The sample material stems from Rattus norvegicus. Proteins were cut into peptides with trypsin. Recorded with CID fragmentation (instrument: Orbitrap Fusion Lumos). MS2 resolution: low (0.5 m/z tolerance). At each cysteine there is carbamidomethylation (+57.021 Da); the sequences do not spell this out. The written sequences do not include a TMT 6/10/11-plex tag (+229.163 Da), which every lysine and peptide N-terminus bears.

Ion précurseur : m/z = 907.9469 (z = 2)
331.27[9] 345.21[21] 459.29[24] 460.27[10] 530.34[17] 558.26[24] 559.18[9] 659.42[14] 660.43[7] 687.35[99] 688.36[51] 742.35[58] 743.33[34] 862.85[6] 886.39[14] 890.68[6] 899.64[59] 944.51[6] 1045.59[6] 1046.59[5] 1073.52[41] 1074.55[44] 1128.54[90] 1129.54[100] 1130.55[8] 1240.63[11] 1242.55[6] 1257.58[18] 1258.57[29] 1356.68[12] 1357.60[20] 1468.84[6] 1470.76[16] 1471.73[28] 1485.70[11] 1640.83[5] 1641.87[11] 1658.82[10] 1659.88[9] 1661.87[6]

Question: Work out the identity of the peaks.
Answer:
687.35 → b4+
1128.54 → y10+
742.35 → y7+
688.36 → b4+ isotope
1073.52 → b7+
743.33 → y7+ isotope
459.29 → b2+
558.26 → b3+
345.21 → y3+
1257.58 → y11+
530.34 → a3+
1470.76 → b11+
659.42 → a4+
1356.68 → y12+
1240.63 → y11-NH3+
460.27 → y4+
331.27 → b1+
559.18 → b3+ isotope
944.51 → b6+
1045.59 → a7+
1640.83 → b13+

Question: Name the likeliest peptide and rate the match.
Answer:
  TQVEPCEPANDAVR | 99%

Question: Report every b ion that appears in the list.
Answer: b1, b2, b3, b4, b6, b7, b11 and b13.

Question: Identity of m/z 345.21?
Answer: The annotation at m/z 345.21 is y3+, which stands for the last 3 residues (AVR), charge 1+.

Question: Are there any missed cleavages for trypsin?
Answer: No missed cleavages.